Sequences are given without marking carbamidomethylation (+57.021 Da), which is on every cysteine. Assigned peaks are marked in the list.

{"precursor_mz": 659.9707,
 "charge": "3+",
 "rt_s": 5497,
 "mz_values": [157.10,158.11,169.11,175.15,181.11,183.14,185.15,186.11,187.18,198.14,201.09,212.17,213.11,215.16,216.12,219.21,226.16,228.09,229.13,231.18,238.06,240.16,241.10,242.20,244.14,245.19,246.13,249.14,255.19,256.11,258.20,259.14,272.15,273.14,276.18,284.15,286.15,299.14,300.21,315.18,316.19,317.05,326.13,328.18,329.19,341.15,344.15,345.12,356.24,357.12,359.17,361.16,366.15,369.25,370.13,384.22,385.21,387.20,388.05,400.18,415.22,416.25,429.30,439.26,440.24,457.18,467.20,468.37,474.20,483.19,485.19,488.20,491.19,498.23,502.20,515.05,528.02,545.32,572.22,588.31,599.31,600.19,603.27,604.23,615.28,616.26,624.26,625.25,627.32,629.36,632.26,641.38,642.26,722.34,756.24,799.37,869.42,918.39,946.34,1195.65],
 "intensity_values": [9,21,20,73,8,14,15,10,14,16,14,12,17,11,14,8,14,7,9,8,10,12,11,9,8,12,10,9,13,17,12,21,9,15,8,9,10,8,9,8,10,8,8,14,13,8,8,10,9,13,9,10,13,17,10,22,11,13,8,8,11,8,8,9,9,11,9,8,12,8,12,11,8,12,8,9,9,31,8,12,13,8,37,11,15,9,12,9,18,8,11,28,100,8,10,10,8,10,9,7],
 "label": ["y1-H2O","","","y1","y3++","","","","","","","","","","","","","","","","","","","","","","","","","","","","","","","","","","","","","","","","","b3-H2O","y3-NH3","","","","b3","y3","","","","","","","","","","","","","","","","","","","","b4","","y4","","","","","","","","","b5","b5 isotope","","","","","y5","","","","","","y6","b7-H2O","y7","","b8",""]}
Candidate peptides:
1) RMAEDLTEYLEEHGER | 99%
Elemental formula: C82H128N24O31S | Calculated monoisotopic mass: 1976.8898 Da | Error: +0.2 ppm | Intensity explained: 19% | Backbone bonds with an ion: 10 of 15 | From protein: UvrABC system protein B (uvrB, P0A8F9) | Taxon: Escherichia coli

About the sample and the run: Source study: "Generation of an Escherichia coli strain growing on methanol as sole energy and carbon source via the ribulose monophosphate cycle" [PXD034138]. Origin (species): Escherichia coli. Sample conditions: material: cells. The protease used was trypsin. MS instrument: Orbitrap Fusion Lumos. Fragment m/z values are accurate only to about 0.5.